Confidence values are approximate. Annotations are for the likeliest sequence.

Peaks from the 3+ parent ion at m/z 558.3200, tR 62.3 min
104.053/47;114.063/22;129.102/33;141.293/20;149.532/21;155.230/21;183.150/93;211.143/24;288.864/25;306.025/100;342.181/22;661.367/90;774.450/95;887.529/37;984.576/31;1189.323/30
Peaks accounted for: none made
First choice: none found

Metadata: Sample: Homo sapiens. Sample conditions: run type: fraction series; material: kidney cortex biopsy, pooled; fraction: gel slice 16. Digestion: trypsin. Instrument used: Q Exactive HF.